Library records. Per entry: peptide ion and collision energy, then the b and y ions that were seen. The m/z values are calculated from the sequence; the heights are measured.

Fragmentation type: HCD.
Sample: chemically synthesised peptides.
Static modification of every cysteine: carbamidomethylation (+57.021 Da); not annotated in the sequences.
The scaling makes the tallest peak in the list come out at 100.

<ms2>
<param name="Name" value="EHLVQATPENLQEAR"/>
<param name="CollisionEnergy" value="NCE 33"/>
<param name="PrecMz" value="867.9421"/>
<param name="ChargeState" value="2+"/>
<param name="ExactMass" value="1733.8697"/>
<masses>175.119 246.156 267.109 375.199 380.193 479.261 503.257 607.320 616.341 678.357 730.384 779.405 803.421 859.427 956.480 1057.527 1128.564 1256.623 1355.691 1468.775</masses>
<heights>5 9 84 3 100 23 4 11 3 11 8 6 5 8 61 31 43 58 43 24</heights>
<ann>"y1" "y2" "b2" "y3" "b3" "b4" "y4" "b5" "y5" "b6" "y6" "b7" "y14 2+" "y7" "y8" "y9" "y10" "y11" "y12" "y13"</ann>
</ms2>

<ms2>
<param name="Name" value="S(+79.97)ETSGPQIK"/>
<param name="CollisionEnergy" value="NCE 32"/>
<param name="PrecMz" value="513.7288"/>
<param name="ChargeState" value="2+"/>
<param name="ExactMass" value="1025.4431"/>
<masses>147.113 260.197 297.048 388.255 398.096 485.308 542.330 629.362 730.409</masses>
<heights>97 45 7 5 8 36 100 91 62</heights>
<ann>"y1" "y2" "b2" "y3" "b3" "y4" "y5" "y6" "y7"</ann>
</ms2>

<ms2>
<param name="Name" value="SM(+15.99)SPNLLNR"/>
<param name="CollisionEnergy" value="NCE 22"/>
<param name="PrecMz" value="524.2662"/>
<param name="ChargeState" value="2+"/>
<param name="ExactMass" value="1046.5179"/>
<masses>175.119 235.075 289.162 322.107 363.716 402.246 407.233 480.750 533.202 629.373 646.286 726.426 759.371 813.458 873.413</masses>
<heights>5 79 16 41 5 15 16 6 2 3 5 65 4 100 2</heights>
<ann>"y1" "b2" "y2" "b3" "y6 2+" "y3" "y7 2+" "y8 2+" "b5" "y5" "b6" "y6" "b7" "y7" "b8"</ann>
</ms2>

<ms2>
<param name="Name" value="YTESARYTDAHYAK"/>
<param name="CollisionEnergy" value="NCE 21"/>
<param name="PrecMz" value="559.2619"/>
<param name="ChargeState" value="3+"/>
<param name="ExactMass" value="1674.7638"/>
<masses>147.113 265.118 295.158 544.238 589.309 598.296 641.812 704.336 706.334 756.857 765.336</masses>
<heights>2 23 3 3 3 5 20 2 100 42 2</heights>
<ann>"y1" "b2" "y5 2+" "b9 2+" "y5" "y10 2+" "y11 2+" "y6" "y12 2+" "y13 2+" "b13 2+"</ann>
</ms2>

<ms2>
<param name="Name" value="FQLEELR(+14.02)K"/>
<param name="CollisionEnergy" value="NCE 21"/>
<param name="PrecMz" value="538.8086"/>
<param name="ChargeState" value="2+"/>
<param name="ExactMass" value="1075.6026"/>
<masses>147.113 276.134 317.230 389.218 401.245 430.314 465.274 465.756 518.261 559.356 647.304 688.399 801.483 929.541 930.504</masses>
<heights>5 79 3 14 13 8 18 10 5 14 3 34 100 1 7</heights>
<ann>"y1" "b2" "y2" "b3" "y6 2+" "y3" "y7 2+" "b7 2+" "b4" "y4" "b5" "y5" "y6" "y7" "b7"</ann>
</ms2>

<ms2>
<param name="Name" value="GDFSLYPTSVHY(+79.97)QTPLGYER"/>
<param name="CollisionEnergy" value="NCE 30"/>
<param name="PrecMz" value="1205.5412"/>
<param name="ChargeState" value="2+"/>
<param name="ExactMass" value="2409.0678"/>
<masses>175.119 304.162 407.156 520.240 524.246 672.293 683.304 734.383 765.343 835.431 864.393 945.925 963.489 1002.467 1045.983 1119.517 1206.519 1343.578 1442.646 1630.726 1727.779</masses>
<heights>7 5 19 13 15 13 5 44 6 16 100 51 17 4 6 17 37 29 5 6 26</heights>
<ann>"y1" "y2" "b4" "b5" "y4" "y10 2+" "b6" "y6" "y12 2+" "y7" "y14 2+" "y15 2+" "y8" "y16 2+" "y17 2+" "y18 2+" "y9" "y10" "y11" "y13" "y14"</ann>
</ms2>

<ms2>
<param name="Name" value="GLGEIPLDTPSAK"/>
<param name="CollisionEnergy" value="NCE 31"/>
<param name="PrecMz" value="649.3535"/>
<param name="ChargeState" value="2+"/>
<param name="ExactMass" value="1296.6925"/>
<masses>171.113 228.134 357.177 402.235 414.727 470.261 471.269 503.282 618.309 731.393 828.446 941.530 1070.573 1127.594</masses>
<heights>6 7 24 16 12 5 2 9 5 4 100 11 1 6</heights>
<ann>"b2" "b3" "b4" "y4" "y8 2+" "b5" "y9 2+" "y5" "y6" "y7" "y8" "y9" "y10" "y11"</ann>
</ms2>

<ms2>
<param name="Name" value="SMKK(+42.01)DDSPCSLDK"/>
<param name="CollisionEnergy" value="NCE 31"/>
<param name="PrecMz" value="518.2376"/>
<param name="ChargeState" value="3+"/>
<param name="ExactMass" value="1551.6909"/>
<masses>147.113 219.080 259.144 262.140 316.657 360.173 374.171 375.224 403.689 417.687 462.256 517.280 622.286 632.307 667.816 719.339 733.337 747.334 806.371 834.366 1206.531</masses>
<heights>22 9 1 14 5 73 15 6 11 14 25 7 44 13 21 100 7 13 14 14 2</heights>
<ann>"y1" "b2" "b4 2+" "y2" "b5 2+" "y6 2+" "b6 2+" "y3" "y7 2+" "b7 2+" "y4" "b4" "y5" "b5" "y11 2+" "y6" "y12 2+" "b6" "y7" "b7" "y10"</ann>
</ms2>

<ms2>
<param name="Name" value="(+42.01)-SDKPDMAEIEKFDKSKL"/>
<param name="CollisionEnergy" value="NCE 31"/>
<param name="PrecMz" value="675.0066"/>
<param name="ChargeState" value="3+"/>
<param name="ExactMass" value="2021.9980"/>
<masses>132.102 260.197 347.229 373.172 394.168 433.261 458.689 470.225 475.324 497.782 554.324 585.251 590.351 716.292 719.884 737.419 774.848 777.398 787.329 825.924 838.895 865.514 882.411 889.971 916.372 946.459 994.557 1029.456 1107.641 1158.498 1236.683 1307.721</masses>
<heights>5 25 15 9 4 13 2 4 25 5 10 26 14 12 16 38 9 9 20 100 6 25 5 3 33 3 25 9 11 7 5 7</heights>
<ann>"y1" "y2" "y3" "b3" "b7 2+" "y7 2+" "b8 2+" "b4" "y4" "y8 2+" "y9 2+" "b5" "y5" "b6" "y12 2+" "y6" "b13 2+" "y13 2+" "b7" "y14 2+" "b14 2+" "y7" "b15 2+" "y15 2+" "b8" "b16 2+" "y8" "b9" "y9" "b10" "y10" "y11"</ann>
</ms2>

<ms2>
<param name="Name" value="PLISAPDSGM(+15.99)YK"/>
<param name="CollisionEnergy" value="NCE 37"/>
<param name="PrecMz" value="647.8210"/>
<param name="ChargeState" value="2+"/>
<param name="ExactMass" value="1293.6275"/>
<masses>147.113 211.144 310.176 324.228 407.176 411.260 457.212 482.297 514.233 601.265 716.292 813.345 884.382 971.414 1084.498</masses>
<heights>5 100 9 7 4 5 5 2 5 19 4 28 7 13 6</heights>
<ann>"y1" "b2" "y2" "b3" "y7 2+" "b4" "y3" "b5" "y4" "y5" "y6" "y7" "y8" "y9" "y10"</ann>
</ms2>